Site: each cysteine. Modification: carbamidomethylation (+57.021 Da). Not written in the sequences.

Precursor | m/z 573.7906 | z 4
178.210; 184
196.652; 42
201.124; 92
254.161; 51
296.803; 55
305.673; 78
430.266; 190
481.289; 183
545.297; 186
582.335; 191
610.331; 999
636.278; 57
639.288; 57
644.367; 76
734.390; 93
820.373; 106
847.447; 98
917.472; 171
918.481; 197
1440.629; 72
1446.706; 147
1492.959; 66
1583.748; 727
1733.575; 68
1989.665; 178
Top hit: RPLNEVNSNDHVAMAVDSPVK
Posterior probability: 0.90
Theoretical neutral mass: 2291.1328 Da
Error: +0.2 ppm
Intensity explained: 73%
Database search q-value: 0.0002
Source protein: polo kinase (LOC113492842, A0A7E5VDF3)
Protein positions: 308-328
Organism: Trichoplusia ni
Measured neutral mass: 2291.133 Da
Annotation:
m/z 610.33: b5
m/z 1583.75: y15
m/z 918.48: y9 M+1
m/z 582.34: a5
m/z 430.27: y4
m/z 545.30: y5
m/z 481.29: b4
m/z 917.47: y9
m/z 1446.71: b13
m/z 305.67: b5++
m/z 644.37: y6
m/z 254.16: b2

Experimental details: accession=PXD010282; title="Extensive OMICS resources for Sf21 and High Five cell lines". The study's record names Spodoptera frugiperda and Trichoplusia ni. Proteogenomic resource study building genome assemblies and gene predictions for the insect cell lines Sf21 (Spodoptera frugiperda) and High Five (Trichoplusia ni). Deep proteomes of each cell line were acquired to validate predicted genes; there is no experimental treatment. Sample conditions: strain: High Five; material: cells; extract: tryptic peptides, high pH reversed-phase prefractionated; method: MaxQuant Andromeda peak list, HCD FTMS. The proteins had been digested by trypsin. Where isotope peaks gave a fragment's charge, it was converted to its singly charged m/z.